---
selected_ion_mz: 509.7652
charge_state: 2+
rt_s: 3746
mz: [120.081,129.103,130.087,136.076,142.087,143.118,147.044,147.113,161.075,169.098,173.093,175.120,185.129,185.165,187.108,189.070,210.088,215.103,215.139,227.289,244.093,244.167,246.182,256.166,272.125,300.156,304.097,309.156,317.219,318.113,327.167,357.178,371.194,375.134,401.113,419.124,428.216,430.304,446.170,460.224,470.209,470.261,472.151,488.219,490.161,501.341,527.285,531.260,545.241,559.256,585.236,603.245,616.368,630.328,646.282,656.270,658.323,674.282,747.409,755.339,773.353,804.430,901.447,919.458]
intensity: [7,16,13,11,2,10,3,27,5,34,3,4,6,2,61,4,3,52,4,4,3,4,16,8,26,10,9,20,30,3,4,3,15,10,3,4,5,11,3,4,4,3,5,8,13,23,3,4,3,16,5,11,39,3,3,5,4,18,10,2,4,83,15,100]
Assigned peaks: {"y1-H2O+": 129.103, "y1-NH3+": 130.087, "y1+": 147.113, "int. GM-CO": 161.075, "int. AL": 185.129, "a2+": 187.108, "int. GM": 189.070, "b2+": 215.103, "y2+": 246.182, "int. ALA": 256.166, "b3+": 272.125, "int. DAL": 300.156, "int. DGM": 304.097, "y3+": 317.219, "int. MDA": 318.113, "int. DALA": 371.194, "int. GMDA": 375.134, "int. DGMD": 419.124, "y4+": 430.304, "y5+": 501.341, "y6+": 616.368, "y7+": 747.409, "b8-H2O+": 755.339, "b8+": 773.353, "y8+": 804.430, "y9-H2O+": 901.447, "y9+": 919.458}
Putative IDs: {"VDGMDALAVK": "99%"}
Modifications: none
Elemental formula: C43H75N11O15S
Calculated mass: 1017.5165 Da
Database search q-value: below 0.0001
Measured neutral mass: 1017.516 Da
Stretches of unproven order: none

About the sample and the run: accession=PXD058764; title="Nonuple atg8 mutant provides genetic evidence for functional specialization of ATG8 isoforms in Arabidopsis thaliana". Sample species: Arabidopsis thaliana. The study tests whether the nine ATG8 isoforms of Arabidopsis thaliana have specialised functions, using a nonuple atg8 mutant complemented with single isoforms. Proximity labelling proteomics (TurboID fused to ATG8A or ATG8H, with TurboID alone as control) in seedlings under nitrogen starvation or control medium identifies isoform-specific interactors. Conditions of this sample: strain: Col-0; material: seedlings, 7-day-old; extract: streptavidin pull-down of biotinylated proteins, on-bead trypsin digest. Protease: trypsin. The mass spectrometer used was Orbitrap Exploris 480, with HCD as the fragmentation method.